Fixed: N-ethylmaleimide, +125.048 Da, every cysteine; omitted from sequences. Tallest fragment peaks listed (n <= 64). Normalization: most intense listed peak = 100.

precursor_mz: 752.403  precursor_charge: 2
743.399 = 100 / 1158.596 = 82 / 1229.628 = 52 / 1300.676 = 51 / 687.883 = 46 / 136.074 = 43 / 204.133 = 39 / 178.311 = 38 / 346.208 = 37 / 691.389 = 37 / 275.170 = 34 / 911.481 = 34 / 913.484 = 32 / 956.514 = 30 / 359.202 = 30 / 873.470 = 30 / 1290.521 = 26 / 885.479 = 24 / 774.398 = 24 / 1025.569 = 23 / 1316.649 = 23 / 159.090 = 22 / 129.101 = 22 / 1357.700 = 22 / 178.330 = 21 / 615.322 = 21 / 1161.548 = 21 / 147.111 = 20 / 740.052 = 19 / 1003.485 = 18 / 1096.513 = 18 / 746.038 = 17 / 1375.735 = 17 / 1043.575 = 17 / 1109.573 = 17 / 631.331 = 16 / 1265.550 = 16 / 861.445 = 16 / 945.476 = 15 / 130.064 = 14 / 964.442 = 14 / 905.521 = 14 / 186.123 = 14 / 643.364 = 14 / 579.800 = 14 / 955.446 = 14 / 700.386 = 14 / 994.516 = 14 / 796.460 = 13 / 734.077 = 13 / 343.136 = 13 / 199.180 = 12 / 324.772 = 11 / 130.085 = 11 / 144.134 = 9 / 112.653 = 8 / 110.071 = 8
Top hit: EMRILMVGLDAAGK, confident
Modified residues: none
Chemical formula: C64H114N18O19S2
Cleavages seen: 9 of 13
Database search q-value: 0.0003
Measured neutral mass: 1502.791 Da
Residues whose order the peaks leave open: M2-L5, G8-L9
Identified fragments: 129.10 -> y1-18, 130.09 -> y1-17, 147.11 -> y1, 186.12 -> y2-18, 204.13 -> y2, 275.17 -> y3, 346.21 -> y4, 579.80 -> b10^2, 615.32 -> b11^2, 631.33 -> y7, 643.36 -> b5, 687.88 -> y13^2, 743.40 -> prec-18^2, 774.40 -> b6, 861.45 -> y9, 873.47 -> b7, 956.51 -> y10-18, 1025.57 -> b9-18, 1043.58 -> b9, 1158.60 -> b10, 1229.63 -> b11, 1300.68 -> b12, 1357.70 -> b13

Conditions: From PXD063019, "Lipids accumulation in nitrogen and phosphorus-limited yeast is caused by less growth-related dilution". The study covers Yarrowia lipolytica and Rhodotorula toruloides. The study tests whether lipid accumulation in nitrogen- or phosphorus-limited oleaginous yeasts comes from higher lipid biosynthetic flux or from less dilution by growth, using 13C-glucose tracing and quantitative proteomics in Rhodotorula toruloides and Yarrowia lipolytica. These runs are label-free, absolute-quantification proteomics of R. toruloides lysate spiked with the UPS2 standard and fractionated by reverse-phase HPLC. Experimental condition: strain: IFO0880; material: cells; method: label-free data-dependent acquisition, Orbitrap Fusion Lumos. Proteolysis was carried out with trypsin. The fragmentation method was HCD.